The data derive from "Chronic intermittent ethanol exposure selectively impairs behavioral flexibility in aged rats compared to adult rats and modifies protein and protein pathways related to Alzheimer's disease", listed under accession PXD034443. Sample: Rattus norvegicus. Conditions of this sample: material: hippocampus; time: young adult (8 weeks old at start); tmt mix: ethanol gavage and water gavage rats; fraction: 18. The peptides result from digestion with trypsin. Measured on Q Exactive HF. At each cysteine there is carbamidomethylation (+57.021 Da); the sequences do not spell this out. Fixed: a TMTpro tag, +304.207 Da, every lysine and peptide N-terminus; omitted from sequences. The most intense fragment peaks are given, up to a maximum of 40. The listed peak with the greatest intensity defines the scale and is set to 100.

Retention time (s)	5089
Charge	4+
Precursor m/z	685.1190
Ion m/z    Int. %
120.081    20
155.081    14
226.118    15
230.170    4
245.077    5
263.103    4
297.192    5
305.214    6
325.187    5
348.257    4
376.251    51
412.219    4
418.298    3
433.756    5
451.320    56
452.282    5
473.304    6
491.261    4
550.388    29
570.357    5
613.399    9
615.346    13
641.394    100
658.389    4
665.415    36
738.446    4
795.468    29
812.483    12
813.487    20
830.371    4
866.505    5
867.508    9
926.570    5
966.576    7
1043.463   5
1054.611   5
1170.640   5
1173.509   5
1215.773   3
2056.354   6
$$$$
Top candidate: APPAPGAVSGSSGEVDELFDVK
Confidence in the match: very strong
Formula: C109[13C]14H195N25[15N]4O40 | Theoretical neutral mass: 2736.4467 Da | Precursor mass error: +0.1 ppm | Bond coverage: 12 of 21 | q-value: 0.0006 | Measured neutral mass: 2736.447 Da
Interpreted peaks: Imm-F 120.081, int. PG 155.081, int. APG 226.118, int. DE 245.077, int. FD 263.103, intact tag 305.214, int. PGAV 325.187, a_1 348.257, b_1 376.251, int. PGAVS 412.219, y_1 451.320, b_2 473.304, int. PPAPGA 491.261, y_2 550.388, b_3 570.357, a_4 613.399, b_4 641.394, y_3 665.415, b_5 738.446, b_6 795.468, y_4 812.483, b_7 866.505, y_6 1054.611